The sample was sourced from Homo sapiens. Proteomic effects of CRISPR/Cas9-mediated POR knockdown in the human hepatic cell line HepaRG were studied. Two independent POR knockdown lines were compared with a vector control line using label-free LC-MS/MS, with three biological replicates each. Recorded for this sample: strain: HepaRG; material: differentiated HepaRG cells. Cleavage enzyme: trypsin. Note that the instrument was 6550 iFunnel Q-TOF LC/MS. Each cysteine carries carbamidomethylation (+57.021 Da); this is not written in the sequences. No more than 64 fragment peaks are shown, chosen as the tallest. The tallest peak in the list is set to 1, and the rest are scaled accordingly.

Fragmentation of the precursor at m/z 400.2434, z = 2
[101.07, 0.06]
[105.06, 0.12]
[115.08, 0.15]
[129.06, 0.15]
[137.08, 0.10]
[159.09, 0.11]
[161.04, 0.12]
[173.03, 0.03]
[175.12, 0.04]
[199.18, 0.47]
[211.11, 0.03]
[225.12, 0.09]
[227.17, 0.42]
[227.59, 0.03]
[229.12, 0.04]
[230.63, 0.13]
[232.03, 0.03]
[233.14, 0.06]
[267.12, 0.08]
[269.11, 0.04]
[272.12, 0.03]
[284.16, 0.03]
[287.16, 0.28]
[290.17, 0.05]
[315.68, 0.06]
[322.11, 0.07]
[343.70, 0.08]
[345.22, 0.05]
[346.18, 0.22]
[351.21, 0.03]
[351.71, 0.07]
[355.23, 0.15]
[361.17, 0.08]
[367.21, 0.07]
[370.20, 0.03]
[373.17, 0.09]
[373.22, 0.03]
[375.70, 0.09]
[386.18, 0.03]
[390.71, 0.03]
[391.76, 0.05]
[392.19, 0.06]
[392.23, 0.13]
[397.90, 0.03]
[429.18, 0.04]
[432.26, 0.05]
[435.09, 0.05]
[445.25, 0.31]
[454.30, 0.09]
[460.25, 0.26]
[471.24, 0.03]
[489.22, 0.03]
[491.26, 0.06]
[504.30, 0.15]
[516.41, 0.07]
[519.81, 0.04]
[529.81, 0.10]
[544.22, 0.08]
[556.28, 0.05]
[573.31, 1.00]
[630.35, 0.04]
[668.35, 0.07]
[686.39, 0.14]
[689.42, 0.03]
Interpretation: ILQVGNR
Match probability: 0.65
Alternatives: IIQVGNR (prob. 0.30)
The I/L forms fit the peaks equally well.
Peak labels under the best match:
- 101.07: imm. Q
- 175.12: y1
- 199.18: a2
- 227.17: b2
- 287.16: y5++
- 343.70: y6++
- 346.18: y3
- 355.23: b3
- 445.25: y4
- 454.30: b4
- 556.28: y5-NH3
- 573.31: y5
- 686.39: y6